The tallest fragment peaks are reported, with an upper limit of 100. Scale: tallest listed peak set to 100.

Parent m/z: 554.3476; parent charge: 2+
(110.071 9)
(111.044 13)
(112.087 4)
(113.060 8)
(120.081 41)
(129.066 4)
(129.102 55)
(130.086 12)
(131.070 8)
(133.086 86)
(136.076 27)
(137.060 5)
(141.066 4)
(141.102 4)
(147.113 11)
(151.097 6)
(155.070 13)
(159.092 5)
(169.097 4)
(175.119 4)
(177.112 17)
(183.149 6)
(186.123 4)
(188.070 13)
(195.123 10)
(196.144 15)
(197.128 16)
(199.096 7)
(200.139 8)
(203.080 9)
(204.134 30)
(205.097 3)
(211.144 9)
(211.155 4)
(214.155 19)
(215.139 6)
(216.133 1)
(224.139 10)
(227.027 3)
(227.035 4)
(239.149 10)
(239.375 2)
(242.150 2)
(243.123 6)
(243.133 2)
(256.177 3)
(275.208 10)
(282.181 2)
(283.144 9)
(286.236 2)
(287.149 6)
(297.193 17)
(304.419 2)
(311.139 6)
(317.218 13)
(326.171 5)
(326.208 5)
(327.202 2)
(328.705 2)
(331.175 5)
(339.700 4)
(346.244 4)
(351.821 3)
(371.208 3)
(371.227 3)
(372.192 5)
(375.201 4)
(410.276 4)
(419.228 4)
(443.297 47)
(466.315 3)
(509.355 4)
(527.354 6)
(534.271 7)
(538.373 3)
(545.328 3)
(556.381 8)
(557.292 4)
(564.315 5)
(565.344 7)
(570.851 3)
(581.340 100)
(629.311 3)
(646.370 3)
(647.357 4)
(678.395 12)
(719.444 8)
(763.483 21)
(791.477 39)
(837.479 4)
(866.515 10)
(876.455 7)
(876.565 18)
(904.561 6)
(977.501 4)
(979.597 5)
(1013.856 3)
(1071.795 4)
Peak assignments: 147.113 = y1 +K; 204.134 = y2 +G; 317.218 = y3 +I; 527.354 = y5 +PL; 256.177 = b2 +RV; 466.315 = b4 +PL; 581.340 = b5 +D; 678.395 = b6 +P; 339.700 = b6(2+); 791.477 = b7 +L; 904.561 = b8 +I; 129.102 = y1-18; 130.086 = y1-17; 186.123 = y2-18; 239.149 = b2-17; 564.315 = b5-17; 763.483 = a7; 876.565 = a8; 326.171 = internal PLD; 112.087 = imm R-17
Best candidate: RVPLDPLIGK (almost certain, 99%)
Formula: C51H90N14O13 | Calculated mass: 1106.6812 Da | Matched intensity: 36% | Cleavages seen: 7 of 9 | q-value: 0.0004 | Order taken from the database: R1-V2, P3-L4

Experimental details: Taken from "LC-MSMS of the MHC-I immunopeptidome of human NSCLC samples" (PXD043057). Sample origin: Homo sapiens. Recorded for this sample: material: lung tumor tissue; clinical group: non-small cell lung carcinoma; extract: MHC class I immunoprecipitation (W6/32), eluted peptides. Note that the peptides were measured with no protease digestion. Tandem mass spectra were obtained on orbitrap.